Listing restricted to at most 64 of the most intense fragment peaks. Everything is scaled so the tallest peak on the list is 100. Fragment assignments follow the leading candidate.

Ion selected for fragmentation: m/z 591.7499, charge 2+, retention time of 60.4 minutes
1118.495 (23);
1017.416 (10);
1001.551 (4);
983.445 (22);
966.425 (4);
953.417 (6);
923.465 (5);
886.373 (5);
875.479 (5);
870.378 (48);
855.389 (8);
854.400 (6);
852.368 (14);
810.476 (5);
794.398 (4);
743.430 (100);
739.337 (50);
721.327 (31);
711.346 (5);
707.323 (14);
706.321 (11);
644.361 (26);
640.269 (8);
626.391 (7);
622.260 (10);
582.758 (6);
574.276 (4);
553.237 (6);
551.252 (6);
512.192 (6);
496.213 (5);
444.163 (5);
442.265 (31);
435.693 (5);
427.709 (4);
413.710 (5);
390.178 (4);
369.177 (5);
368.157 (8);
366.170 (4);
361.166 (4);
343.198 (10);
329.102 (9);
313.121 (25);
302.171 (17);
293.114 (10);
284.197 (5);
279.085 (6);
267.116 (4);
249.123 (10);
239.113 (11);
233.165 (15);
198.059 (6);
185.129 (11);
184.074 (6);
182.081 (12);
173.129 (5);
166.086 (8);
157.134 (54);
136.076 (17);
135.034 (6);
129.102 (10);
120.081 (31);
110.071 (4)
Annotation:
739.34 → b7
870.38 → b8
120.08 → immonium F
721.33 → b7-H2O
313.12 → y2
852.37 → b8-H2O
239.11 → b2
1017.42 → b9
249.12 → y2-CH4SO
622.26 → b6-H2O
166.09 → y1
368.16 → b3
640.27 → b6
953.42 → b9-CH4SO
553.24 → b5
435.69 → b8++
444.16 → y3
711.35 → a7
496.21 → b4
110.07 → immonium H
361.17 → b7-H2O++
Best candidate: THEQGSVMM[Oxidation]F
Conf.: 0.99
Other candidates: nothing close
Modifications: oxidation on M9 | Backbone bonds with an ion: 8 of 9 | Source protein: Deoxynucleoside triphosphate triphosphohydrolase SAMHD1 (SAMHD1, Q9Y3Z3) | Protein positions: 232-241 | Residues the ladder does not order: T1-H2

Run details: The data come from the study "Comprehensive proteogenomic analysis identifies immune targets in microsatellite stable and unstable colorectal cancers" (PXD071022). In terms of species, the sample is from Homo sapiens. Sample conditions: material: primary tumor tissue (colon); clinical group: colorectal adenocarcinoma; extract: HLA class I peptides (W6/32 immunoprecipitation). Prep note: protease digestion skipped. For these measurements the instrument was Orbitrap Ascend.